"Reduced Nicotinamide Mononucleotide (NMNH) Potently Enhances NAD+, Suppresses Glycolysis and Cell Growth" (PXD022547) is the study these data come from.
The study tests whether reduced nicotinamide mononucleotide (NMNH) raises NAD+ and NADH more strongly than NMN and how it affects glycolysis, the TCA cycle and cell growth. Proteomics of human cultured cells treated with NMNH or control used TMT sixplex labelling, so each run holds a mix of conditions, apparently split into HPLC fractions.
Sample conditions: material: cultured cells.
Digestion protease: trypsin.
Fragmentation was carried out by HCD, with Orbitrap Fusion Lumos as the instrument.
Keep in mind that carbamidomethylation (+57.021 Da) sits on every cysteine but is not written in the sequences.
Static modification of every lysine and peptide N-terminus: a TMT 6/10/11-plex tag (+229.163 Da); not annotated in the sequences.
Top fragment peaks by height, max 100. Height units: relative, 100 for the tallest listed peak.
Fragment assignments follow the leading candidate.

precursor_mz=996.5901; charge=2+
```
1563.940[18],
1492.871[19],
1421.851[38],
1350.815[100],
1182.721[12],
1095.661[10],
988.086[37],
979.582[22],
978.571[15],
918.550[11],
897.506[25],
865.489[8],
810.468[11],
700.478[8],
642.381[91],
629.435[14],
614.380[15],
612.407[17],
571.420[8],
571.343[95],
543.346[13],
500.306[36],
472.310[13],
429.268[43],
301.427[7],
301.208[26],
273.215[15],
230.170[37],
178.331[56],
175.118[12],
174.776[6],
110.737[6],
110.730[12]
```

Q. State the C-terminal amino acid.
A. R (arginine).

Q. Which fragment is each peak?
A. 175.118 -> y1 | 629.435 -> y3 | 700.478 -> y4 | 1182.721 -> y9 | 1350.815 -> y11 | 1421.851 -> y12 | 1492.871 -> y13 | 1563.940 -> y14 | 301.208 -> b1 | 429.268 -> b2 | 500.306 -> b3 | 571.343 -> b4 | 642.381 -> b5 | 810.468 -> b7 | 897.506 -> b8 | 612.407 -> y3-17 | 978.571 -> b9-18 | 273.215 -> a1 | 472.310 -> a3 | 543.346 -> a4 | 988.086 -> precursor-17^2 | 230.170 -> intact tag

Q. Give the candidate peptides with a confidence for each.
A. AQAAAPASVPAQAPKR, probability 99%

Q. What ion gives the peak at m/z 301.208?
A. The peak at m/z 301.208 is b1: the first residue (A), charge 1+.

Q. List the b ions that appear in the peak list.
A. b1, b2, b3, b4, b5, b7 and b8.